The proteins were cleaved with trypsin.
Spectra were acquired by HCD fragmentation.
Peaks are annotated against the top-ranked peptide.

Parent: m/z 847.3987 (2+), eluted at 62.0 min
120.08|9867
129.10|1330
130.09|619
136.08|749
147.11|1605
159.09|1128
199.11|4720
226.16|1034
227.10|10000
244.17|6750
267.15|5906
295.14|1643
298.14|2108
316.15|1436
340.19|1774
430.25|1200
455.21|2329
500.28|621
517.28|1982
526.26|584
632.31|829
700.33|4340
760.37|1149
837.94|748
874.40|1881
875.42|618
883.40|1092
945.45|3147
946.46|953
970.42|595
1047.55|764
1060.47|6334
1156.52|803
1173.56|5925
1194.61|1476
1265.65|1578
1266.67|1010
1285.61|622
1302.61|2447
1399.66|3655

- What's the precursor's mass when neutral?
  1692.783 Da, obtained as 2 × (m/z − 1.00728).

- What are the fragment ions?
  147.11 y1 +K | 244.17 y2 +P | 430.25 y3 +W | 517.28 y4 +S | 632.31 y5 +D | 760.37 y6 +Q | 874.40 y7 +N | 945.45 y8 +A | 1060.47 y9 +D | 1173.56 y10 +I | 1302.61 y11 +E | 1399.66 y12 +P | 700.33 y12^2+ | 295.14 b2 +FF | 129.10 y1-H2O | 130.09 y1-NH3 | 226.16 y2-H2O | 1156.52 y10-NH3 | 267.15 a2 | 199.11 internal PE-CO | 227.10 internal PE | 340.19 internal PEI | 455.21 internal PEID | 526.26 internal PEIDA | 120.08 immonium F | 159.09 immonium W

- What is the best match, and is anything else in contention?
  FFPEIDANQDSWPK, 0.99

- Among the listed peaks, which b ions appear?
  b2.

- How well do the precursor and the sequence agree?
  The calculated m/z is 847.3965, so the error is +2.6 ppm.

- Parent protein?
  Large ribosomal subunit protein uL5m (MRPL7, P36519), residues 245 to 258.